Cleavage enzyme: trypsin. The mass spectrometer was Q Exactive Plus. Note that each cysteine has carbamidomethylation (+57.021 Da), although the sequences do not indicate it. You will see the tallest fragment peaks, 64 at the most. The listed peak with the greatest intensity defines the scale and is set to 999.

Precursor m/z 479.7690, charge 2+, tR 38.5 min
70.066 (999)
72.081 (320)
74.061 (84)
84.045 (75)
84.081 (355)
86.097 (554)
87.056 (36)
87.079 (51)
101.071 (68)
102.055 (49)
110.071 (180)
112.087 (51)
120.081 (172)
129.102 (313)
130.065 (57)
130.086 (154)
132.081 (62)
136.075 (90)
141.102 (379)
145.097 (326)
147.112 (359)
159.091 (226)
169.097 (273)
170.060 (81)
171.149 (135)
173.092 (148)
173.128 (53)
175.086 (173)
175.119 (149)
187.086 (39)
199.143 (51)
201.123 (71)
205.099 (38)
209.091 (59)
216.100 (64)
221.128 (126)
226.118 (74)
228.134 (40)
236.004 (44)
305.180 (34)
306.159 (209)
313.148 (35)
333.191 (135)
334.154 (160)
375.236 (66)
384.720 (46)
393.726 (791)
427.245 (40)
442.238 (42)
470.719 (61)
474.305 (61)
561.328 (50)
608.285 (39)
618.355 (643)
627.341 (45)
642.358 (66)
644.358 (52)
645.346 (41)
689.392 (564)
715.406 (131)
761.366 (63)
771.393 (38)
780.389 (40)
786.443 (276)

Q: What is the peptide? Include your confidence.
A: TAPAGSVISR (confident, 99%)

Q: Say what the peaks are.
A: 70.066 (imm. P), 393.726 (y_8(2+)), 618.355 (y_6), 689.392 (y_7), 86.097 (imm. L/I), 141.102 (int(AP-28)), 145.097 (a_2), 72.081 (imm. V), 786.443 (y_8), 169.097 (int(AP)), 175.119 (y_1), 173.092 (b_2), 74.061 (a_1), 226.118 (int(PAG)), 201.123 (int(IS)), 375.236 (y_3), 474.305 (y_4), 173.128 (int(IS-28)), 112.087 (imm. R-17), 561.328 (y_5), 384.720 (y_8-18(2+)), 313.148 (int(PAGS))

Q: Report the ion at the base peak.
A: m/z 70.066: imm. P, the immonium ion of proline.

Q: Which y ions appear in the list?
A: y1, y3, y4, y5, y6, y7 and y8.